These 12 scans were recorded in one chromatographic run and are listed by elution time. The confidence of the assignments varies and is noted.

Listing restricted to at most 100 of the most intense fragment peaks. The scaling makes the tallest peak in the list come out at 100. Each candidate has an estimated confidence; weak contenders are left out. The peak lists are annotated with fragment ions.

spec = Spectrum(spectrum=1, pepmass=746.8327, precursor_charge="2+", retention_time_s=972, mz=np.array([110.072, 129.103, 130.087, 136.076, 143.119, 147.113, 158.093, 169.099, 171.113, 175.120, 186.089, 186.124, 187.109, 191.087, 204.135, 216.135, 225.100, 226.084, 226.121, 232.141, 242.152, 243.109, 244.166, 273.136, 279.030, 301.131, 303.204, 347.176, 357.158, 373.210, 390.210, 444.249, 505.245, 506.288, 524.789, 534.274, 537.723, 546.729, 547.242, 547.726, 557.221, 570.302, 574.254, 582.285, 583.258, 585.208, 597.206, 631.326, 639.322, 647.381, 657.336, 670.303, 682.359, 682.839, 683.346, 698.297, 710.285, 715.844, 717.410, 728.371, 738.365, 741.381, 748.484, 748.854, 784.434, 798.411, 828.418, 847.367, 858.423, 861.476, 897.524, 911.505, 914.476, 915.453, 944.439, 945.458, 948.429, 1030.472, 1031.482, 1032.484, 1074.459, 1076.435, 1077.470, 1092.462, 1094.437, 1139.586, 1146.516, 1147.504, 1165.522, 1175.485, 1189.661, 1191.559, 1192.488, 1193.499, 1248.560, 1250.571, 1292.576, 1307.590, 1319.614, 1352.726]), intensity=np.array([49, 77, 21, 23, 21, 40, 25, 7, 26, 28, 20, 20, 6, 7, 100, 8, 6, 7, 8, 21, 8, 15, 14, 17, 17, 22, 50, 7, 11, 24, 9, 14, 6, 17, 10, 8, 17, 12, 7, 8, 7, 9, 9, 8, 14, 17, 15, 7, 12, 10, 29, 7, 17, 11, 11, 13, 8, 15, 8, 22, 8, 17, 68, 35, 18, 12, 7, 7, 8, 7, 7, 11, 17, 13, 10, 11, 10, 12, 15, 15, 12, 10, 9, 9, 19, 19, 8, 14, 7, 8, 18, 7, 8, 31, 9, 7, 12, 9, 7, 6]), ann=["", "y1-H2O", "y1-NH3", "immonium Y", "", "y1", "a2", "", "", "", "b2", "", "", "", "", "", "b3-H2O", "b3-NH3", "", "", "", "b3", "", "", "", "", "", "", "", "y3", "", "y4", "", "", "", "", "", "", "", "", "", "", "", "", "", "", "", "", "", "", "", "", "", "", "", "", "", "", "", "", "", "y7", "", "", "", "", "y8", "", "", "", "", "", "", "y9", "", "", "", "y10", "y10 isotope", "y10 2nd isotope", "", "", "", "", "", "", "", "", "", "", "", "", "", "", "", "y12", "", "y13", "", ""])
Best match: NAGGYDSSPAEAPEK
Confidence in the match: 99%
Modified residues: none
Monoisotopic mass: 1491.6478 Da
Neutral mass: 1491.651 Da

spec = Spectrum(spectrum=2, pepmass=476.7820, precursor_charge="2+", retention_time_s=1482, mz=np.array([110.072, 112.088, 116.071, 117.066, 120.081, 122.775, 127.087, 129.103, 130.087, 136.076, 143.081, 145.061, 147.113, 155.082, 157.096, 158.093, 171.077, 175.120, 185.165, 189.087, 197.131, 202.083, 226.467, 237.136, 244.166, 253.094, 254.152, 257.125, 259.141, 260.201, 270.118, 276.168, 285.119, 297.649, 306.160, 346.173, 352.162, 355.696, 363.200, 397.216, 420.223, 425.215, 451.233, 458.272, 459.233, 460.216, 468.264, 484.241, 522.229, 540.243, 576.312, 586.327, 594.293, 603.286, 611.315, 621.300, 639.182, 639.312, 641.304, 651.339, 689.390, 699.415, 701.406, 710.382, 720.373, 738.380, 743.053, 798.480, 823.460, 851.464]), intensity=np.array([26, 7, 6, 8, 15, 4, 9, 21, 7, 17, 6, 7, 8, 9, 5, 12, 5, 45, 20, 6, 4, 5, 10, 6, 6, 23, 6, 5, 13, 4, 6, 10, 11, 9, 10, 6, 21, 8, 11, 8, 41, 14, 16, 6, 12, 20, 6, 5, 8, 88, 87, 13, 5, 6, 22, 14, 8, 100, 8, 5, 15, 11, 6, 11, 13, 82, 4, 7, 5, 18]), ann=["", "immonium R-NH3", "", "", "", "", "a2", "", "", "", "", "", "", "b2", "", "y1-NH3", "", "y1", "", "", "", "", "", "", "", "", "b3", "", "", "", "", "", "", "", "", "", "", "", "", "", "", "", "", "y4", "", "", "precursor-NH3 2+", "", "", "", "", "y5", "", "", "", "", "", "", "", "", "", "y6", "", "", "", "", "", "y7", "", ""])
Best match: GPVIQSPVR
Confidence in the match: 90%
Modified residues: none
Monoisotopic mass: 951.5502 Da
Neutral mass: 951.549 Da

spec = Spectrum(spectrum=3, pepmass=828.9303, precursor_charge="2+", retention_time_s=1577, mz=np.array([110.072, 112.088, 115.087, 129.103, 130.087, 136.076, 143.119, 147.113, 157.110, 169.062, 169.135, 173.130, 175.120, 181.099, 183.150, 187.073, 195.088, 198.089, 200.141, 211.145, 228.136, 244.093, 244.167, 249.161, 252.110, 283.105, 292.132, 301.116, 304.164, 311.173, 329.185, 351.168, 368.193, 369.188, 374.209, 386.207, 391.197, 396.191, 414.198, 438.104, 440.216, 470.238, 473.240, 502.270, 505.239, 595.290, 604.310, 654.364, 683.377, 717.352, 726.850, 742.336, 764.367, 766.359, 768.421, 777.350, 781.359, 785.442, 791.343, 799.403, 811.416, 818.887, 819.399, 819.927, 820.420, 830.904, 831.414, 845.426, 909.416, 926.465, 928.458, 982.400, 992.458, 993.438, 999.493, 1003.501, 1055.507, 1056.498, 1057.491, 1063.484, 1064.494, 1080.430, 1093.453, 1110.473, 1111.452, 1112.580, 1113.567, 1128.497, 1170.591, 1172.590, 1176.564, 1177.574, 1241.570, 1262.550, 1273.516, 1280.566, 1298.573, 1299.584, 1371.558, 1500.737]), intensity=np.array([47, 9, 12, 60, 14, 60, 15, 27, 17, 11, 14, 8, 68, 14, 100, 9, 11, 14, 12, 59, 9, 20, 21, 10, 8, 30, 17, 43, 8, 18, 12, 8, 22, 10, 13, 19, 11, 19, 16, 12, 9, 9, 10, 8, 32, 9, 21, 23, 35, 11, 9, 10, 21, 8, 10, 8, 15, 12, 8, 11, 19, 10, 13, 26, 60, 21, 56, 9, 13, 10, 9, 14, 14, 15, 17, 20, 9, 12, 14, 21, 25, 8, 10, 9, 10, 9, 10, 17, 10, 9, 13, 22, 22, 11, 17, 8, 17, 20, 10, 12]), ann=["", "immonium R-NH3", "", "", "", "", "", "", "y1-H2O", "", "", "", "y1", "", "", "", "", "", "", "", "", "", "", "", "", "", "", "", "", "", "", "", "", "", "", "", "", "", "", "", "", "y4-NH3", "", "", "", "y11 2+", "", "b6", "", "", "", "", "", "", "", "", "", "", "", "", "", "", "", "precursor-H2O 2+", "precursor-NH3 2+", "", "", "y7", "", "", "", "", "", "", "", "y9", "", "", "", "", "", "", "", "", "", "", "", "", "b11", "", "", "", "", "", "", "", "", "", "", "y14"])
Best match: RPITADSALMNPNTR
Confidence in the match: 90%
Modified residues: none
Monoisotopic mass: 1655.8413 Da
Neutral mass: 1655.846 Da

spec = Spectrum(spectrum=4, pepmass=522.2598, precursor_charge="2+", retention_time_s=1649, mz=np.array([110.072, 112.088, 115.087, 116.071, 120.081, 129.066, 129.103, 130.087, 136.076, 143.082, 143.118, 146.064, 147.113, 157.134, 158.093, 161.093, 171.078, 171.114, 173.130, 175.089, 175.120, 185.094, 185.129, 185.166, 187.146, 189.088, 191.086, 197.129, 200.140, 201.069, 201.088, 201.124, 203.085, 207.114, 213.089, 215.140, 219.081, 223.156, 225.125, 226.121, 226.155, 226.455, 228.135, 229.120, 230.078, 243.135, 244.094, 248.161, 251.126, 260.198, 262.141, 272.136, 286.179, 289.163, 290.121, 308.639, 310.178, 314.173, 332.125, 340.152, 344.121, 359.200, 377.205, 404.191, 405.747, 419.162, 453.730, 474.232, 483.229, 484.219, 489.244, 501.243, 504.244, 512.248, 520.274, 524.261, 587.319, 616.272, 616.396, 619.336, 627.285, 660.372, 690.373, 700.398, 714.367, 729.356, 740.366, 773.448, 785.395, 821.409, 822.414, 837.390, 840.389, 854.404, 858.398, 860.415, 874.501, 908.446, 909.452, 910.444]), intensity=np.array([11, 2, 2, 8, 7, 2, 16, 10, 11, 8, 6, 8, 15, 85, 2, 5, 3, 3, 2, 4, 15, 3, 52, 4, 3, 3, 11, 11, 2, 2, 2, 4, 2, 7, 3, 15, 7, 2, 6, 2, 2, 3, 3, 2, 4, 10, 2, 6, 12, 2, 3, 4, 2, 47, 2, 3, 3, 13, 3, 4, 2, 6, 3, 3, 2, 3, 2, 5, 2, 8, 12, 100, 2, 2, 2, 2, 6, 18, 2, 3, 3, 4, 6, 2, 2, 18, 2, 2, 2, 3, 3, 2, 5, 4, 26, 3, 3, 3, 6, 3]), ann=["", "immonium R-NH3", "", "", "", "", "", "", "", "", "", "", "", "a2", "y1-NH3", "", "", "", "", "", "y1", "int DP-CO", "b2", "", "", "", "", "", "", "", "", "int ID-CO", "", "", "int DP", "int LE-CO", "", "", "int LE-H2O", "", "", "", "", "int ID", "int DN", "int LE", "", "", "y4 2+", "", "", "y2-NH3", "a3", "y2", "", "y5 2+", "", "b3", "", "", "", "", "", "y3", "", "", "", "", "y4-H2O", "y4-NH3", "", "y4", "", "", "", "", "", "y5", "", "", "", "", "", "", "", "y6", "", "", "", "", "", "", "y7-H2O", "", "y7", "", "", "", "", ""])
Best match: ALEIDPDNR via the M+1 peak
Confidence in the match: 90%
Modified residues: none
Monoisotopic mass: 1041.5091 Da
Neutral mass: 1042.505 Da (M+1 peak)

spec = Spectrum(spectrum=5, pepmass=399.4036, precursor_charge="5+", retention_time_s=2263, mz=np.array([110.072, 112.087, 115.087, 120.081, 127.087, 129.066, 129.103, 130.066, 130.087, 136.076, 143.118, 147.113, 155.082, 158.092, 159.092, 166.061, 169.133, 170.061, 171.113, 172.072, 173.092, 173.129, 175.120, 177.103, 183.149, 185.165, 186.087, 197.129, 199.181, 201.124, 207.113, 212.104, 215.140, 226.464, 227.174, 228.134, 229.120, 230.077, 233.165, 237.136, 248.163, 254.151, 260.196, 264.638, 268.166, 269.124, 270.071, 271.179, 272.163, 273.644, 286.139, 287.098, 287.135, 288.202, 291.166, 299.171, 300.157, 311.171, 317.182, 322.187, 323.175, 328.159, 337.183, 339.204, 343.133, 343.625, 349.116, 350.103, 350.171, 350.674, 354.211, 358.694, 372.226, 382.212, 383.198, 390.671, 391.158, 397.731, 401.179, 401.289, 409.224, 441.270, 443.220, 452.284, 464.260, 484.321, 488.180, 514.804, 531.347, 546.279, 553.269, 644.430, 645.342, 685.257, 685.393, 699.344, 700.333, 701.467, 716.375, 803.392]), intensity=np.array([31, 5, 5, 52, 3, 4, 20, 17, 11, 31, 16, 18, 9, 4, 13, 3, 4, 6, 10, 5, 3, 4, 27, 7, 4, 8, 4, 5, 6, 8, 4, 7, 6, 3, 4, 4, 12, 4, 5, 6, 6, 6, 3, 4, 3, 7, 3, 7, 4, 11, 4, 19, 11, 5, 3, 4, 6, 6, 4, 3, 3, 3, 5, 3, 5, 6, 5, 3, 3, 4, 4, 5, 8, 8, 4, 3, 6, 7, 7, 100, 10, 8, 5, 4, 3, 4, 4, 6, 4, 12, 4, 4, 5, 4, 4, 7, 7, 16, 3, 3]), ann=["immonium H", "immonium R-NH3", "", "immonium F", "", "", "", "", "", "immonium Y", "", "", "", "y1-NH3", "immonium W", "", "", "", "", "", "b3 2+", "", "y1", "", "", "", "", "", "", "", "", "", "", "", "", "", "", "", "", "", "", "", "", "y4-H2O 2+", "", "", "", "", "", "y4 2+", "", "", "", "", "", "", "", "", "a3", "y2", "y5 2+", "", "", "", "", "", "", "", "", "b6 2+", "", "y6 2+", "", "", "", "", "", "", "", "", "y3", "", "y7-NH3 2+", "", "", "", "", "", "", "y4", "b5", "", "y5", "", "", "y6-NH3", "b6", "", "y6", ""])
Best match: KSEHAFYLNWAVHSFR via the M+1 peak
Confidence in the match: 65%
Lower-ranked matches: KSEHAFYLDWAVHSFR, probability 15%; anything else, probability 20%
More than one sequence is compatible with the scan.
Neutral mass: 1991.982 Da (M+1 peak)

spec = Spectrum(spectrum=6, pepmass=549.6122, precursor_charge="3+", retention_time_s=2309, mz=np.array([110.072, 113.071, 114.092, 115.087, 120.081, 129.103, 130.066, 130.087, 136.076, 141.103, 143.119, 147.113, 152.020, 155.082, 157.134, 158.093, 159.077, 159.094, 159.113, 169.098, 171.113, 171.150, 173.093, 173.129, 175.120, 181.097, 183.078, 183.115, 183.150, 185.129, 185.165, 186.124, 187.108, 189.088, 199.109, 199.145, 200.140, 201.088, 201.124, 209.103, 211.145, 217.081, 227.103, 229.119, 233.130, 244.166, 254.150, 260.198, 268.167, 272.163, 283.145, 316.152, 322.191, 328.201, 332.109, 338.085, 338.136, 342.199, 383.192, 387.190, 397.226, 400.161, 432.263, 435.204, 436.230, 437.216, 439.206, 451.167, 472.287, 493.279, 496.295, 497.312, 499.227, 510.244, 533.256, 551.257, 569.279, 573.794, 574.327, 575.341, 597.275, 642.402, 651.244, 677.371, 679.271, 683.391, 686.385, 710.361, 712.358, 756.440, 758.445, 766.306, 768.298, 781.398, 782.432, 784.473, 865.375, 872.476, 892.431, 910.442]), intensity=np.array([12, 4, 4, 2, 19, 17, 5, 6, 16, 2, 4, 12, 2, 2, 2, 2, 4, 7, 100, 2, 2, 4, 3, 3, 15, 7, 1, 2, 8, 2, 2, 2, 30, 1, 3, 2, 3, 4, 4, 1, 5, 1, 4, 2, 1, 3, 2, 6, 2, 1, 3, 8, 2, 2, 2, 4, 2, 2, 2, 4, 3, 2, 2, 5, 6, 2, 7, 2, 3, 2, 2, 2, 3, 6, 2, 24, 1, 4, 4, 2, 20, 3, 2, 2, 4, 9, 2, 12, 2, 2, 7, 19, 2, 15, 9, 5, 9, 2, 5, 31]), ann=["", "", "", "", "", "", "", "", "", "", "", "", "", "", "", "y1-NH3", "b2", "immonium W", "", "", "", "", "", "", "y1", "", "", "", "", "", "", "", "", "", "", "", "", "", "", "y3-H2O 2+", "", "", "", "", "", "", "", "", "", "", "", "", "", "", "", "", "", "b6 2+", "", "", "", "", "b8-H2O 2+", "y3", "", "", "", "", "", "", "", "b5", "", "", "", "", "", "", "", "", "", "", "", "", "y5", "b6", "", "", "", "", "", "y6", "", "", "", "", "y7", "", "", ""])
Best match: TGKPLWVVSEDMER
Confidence in the match: 90%
Modified residues: none
Monoisotopic mass: 1645.8134 Da
Neutral mass: 1645.815 Da

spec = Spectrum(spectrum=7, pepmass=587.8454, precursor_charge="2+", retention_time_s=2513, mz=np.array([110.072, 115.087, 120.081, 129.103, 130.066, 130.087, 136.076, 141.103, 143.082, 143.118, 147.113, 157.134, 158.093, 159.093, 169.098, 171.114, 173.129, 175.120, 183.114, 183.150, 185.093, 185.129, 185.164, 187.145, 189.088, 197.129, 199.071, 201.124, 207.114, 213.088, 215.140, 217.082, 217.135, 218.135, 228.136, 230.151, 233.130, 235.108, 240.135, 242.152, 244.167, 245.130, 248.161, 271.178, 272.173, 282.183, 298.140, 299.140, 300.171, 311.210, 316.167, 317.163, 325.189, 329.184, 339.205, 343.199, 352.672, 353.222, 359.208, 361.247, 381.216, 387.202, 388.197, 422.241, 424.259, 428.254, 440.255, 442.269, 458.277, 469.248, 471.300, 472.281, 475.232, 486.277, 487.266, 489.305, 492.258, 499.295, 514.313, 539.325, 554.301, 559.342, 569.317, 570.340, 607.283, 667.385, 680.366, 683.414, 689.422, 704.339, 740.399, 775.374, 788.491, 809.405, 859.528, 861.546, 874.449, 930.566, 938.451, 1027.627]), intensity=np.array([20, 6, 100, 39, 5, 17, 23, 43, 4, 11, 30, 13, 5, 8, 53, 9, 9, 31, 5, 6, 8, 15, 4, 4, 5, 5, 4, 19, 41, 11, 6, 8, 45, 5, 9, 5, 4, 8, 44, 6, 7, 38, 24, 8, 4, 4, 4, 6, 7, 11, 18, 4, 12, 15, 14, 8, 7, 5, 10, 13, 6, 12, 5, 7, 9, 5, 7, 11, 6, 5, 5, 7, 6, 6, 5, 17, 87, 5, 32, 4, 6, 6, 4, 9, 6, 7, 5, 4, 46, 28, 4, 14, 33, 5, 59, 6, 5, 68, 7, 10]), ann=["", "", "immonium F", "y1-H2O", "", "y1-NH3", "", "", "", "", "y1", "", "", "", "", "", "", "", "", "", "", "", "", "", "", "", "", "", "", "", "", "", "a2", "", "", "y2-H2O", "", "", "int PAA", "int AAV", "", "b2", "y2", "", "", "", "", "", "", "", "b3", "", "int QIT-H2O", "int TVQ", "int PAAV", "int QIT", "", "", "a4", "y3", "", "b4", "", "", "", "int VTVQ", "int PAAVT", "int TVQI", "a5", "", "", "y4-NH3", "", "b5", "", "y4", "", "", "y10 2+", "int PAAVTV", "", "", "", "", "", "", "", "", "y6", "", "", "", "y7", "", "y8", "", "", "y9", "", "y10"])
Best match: FPAAVTVQITK
Confidence in the match: 99%
Modified residues: none
Monoisotopic mass: 1173.6758 Da
Neutral mass: 1173.676 Da

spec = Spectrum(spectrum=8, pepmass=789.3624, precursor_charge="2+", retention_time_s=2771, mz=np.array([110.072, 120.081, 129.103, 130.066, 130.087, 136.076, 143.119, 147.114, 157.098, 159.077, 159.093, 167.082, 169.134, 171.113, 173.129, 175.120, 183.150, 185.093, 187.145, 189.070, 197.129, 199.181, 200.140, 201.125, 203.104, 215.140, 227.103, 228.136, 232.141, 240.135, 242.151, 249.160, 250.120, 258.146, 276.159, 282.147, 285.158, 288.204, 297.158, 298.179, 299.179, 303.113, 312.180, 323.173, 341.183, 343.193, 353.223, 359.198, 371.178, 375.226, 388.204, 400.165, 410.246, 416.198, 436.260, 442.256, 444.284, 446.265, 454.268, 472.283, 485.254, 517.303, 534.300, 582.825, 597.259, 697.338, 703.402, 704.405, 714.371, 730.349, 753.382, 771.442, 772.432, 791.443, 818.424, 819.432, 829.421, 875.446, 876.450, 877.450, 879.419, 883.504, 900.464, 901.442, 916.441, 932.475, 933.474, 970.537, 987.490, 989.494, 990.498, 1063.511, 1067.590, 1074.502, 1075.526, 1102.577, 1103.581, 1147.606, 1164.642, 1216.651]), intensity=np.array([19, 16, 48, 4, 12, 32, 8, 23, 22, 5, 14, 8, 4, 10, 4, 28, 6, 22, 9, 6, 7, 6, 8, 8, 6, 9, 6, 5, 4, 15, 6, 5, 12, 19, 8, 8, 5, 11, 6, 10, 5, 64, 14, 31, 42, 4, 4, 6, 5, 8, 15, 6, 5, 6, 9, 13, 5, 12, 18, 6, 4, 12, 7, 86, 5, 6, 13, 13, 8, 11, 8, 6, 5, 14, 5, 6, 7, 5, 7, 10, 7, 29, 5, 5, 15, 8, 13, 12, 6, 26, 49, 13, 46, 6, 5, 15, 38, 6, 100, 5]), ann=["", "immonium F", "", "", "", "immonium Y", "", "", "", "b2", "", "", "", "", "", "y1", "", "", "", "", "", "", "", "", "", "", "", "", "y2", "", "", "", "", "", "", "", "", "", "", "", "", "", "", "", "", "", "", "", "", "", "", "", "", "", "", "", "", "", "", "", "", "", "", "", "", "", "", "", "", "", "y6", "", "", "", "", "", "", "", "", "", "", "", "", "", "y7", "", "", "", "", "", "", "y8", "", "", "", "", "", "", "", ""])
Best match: ASNNQFYMNYLGR
Confidence in the match: 90%
Modified residues: none
Monoisotopic mass: 1576.7093 Da
Neutral mass: 1576.710 Da

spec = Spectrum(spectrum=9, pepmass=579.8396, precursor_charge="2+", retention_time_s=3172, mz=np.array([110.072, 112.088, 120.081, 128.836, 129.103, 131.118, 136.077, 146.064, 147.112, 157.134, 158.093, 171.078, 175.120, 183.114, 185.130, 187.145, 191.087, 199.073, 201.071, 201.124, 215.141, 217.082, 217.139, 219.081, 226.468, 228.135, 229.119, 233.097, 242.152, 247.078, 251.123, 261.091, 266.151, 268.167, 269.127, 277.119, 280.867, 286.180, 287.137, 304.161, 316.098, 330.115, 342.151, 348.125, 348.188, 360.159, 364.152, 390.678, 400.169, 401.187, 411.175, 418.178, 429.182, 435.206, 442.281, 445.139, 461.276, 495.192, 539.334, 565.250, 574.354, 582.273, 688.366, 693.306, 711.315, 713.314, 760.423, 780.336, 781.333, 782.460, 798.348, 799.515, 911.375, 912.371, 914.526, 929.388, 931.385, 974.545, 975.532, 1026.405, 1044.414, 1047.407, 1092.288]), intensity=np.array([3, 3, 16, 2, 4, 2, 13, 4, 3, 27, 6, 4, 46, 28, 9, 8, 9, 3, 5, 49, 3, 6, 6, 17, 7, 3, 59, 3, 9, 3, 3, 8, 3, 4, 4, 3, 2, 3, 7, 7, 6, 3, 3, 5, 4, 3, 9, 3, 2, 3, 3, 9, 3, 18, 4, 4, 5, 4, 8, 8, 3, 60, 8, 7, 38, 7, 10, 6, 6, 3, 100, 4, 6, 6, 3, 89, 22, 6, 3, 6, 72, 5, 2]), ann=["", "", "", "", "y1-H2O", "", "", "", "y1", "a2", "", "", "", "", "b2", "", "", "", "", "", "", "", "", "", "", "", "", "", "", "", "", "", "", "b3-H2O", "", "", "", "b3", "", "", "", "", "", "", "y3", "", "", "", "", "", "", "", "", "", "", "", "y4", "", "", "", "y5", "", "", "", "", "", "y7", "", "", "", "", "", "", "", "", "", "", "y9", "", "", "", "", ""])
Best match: AITLGEILNSK
Confidence in the match: 90%
Modified residues: none
Monoisotopic mass: 1157.6656 Da
Neutral mass: 1157.665 Da
Likely co-fragmented peptide: LDMSEFMER, 2+, precursor 579.25. Ions: 175.120 is y1, 229.119 is b2, 304.161 is y2, 360.159 is b3, 435.206 is y3, 582.273 is y4, 711.315 is y5, 798.348 is y6, 929.388 is y7, 1044.414 is y8

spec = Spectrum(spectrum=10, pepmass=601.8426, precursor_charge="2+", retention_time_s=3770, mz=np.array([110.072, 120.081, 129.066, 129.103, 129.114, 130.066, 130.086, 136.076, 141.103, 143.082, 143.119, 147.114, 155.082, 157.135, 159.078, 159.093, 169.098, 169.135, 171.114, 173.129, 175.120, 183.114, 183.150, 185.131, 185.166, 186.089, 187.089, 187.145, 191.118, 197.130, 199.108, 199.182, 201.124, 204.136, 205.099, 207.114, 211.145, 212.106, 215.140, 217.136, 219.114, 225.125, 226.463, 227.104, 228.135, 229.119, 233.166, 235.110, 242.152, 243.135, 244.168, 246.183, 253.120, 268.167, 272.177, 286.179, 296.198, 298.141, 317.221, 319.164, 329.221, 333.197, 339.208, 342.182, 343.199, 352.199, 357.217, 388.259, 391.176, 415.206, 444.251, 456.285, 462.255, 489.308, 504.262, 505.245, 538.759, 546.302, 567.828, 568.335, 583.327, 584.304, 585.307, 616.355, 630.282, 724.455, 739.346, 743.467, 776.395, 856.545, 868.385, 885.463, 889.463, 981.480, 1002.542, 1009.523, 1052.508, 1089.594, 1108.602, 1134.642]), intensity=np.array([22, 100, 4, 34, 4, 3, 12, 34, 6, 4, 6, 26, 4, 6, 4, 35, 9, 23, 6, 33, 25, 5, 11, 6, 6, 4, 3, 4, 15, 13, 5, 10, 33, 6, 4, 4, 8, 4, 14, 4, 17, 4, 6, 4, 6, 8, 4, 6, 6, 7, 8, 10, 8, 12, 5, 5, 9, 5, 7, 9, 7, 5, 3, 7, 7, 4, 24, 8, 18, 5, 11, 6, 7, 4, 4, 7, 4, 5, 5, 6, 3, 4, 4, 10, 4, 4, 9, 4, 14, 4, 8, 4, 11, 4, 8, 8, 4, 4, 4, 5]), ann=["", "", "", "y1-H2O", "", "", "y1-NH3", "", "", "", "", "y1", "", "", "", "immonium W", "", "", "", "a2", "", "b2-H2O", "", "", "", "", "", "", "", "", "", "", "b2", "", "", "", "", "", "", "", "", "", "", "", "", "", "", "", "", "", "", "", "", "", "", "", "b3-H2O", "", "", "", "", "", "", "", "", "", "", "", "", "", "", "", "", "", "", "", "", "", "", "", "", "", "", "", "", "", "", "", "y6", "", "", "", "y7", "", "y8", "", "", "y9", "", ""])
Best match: LSLLSQDWLK
Confidence in the match: 99%
Modified residues: none
Monoisotopic mass: 1201.6707 Da
Neutral mass: 1201.671 Da
Likely co-fragmented peptide: FALESFWDGK, 2+, precursor 600.29. Ions: 204.136 is y2, 219.114 is b2, 319.164 is y3, 739.346 is y6, 868.385 is y7, 1052.508 is y9

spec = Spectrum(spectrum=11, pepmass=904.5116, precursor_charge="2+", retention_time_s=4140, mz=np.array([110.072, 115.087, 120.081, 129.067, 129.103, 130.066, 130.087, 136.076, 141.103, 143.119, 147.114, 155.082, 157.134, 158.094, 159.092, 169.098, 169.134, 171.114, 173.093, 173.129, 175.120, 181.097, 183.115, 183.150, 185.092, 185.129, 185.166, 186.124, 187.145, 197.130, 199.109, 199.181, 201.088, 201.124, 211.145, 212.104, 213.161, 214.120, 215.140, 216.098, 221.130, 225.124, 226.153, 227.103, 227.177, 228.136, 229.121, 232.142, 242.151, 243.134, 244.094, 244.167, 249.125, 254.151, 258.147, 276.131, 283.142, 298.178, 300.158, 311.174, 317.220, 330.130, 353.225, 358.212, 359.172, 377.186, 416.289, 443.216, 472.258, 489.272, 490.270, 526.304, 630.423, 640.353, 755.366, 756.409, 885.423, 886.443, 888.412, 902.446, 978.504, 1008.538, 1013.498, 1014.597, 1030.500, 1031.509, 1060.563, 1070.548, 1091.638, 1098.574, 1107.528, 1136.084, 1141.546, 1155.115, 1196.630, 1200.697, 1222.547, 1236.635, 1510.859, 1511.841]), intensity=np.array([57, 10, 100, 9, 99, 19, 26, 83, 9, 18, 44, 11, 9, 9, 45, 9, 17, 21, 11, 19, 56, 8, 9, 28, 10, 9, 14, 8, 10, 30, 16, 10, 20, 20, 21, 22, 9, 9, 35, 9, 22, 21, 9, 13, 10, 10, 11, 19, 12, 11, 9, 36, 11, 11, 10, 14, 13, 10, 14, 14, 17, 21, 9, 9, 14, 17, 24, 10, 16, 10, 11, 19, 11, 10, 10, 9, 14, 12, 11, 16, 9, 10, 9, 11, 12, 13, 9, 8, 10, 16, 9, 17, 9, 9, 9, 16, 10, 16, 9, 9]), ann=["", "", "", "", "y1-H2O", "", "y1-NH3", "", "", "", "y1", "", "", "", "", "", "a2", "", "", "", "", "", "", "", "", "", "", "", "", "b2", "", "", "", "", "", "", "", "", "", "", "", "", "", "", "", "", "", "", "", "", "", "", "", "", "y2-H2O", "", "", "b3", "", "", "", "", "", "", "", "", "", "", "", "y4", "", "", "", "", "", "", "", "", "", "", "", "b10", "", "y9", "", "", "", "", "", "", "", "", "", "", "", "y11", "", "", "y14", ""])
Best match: VPTPNVSVVDLVVNVEK
Confidence in the match: 90%
Modified residues: none
Monoisotopic mass: 1807.0091 Da
Neutral mass: 1807.009 Da

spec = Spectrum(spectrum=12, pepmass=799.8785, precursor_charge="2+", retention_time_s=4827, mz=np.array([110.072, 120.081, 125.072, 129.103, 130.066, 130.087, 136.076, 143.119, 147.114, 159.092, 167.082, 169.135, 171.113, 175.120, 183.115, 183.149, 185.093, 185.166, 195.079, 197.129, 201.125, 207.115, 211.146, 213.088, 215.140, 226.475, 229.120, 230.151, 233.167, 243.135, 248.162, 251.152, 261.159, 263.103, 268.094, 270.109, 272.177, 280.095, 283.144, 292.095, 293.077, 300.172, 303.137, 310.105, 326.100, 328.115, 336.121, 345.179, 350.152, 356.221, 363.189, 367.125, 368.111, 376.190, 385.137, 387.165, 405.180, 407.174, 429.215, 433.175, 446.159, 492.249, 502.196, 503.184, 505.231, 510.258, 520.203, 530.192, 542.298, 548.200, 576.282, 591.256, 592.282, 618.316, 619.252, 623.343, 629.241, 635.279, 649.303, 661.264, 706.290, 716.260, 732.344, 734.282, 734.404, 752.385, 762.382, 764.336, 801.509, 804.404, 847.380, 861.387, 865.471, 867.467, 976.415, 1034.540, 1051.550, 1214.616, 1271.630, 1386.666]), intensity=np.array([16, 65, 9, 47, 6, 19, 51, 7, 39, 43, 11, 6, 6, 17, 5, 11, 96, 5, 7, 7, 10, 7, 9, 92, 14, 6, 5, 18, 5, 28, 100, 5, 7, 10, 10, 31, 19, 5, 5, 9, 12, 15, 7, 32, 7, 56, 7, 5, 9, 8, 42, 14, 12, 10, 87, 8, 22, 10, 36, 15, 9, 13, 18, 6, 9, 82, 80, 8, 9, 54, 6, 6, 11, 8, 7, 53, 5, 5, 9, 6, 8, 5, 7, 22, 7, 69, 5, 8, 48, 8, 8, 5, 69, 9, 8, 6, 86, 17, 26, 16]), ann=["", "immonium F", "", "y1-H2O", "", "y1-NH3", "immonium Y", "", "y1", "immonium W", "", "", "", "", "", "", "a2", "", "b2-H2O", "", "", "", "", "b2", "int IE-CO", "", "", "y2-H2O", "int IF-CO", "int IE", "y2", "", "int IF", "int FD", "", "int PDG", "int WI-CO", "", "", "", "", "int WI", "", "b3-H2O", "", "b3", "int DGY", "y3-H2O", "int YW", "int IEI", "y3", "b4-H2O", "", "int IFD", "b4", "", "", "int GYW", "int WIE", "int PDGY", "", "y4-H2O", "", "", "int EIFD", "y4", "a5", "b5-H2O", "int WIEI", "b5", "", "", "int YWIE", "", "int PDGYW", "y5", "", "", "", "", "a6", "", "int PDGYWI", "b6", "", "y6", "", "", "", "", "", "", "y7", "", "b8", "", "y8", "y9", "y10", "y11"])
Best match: DPDGYWIEIFDTK
Confidence in the match: 90%
Modified residues: none
Monoisotopic mass: 1597.7300 Da
Neutral mass: 1597.742 Da

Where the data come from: Protein cleavage by trypsin. Fragment ions were generated by HCD.